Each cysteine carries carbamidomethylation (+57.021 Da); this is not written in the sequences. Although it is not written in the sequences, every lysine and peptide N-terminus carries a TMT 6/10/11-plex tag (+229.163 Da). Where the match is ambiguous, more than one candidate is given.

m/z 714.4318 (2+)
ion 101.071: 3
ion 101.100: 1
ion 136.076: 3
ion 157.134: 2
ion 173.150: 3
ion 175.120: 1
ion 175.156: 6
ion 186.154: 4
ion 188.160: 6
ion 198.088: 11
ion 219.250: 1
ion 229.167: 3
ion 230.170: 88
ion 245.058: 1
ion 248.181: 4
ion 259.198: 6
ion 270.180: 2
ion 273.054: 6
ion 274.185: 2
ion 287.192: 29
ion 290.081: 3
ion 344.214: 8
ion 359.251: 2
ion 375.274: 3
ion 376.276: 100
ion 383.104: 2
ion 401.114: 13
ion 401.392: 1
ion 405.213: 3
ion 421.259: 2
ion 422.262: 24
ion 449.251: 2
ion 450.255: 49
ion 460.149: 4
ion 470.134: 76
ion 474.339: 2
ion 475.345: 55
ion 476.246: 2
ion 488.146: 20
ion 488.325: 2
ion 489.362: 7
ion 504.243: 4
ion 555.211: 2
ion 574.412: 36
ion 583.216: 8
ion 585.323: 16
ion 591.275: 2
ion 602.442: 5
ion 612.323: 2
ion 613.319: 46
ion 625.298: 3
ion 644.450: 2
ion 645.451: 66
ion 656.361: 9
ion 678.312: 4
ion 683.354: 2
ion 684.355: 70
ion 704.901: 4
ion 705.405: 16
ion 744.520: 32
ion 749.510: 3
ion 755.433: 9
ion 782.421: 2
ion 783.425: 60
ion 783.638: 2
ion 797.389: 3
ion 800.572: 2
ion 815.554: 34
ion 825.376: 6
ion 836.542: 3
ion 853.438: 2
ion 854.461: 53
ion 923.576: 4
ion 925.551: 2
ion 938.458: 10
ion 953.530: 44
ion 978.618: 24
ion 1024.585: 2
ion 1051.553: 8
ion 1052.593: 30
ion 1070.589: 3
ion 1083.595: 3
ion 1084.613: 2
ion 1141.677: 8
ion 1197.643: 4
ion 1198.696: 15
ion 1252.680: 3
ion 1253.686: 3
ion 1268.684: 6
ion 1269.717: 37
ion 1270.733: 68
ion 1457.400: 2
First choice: GYYAVAVVK, 99%
Formula: C63[13C]8H112N12[15N]2O16; Error: -7.0 ppm; Matched intensity: 67%; Cleavages seen: 8 of 8; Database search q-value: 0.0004; Observed mass: 1426.849 Da
What each peak is:
y_1	376.276
cleaved tag	230.170
b_4	684.355
y_4	645.451
b_5	783.425
y_2	475.345
b_6	854.461
b_2	450.255
b_3	613.319
b_7	953.530
y_3	574.412
y_6	815.554
y_5	744.520
b_8	1052.593
b_1	287.192
y_7	978.618
a_2	422.262
a_3	585.323
a_4	656.361
a_5	755.433
y_8	1141.677
a_1	259.198
int(YAVA)	405.213
imm. Y	136.076
int(VAV)	270.180
y_1-NH3	359.251

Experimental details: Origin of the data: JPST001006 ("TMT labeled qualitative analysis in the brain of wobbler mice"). Sampled organism(s): Mus musculus. Sample conditions: material: brain; tmt mix: wobbler and wild type; fraction: 5. Cleaved with trypsin. Run on Q Exactive.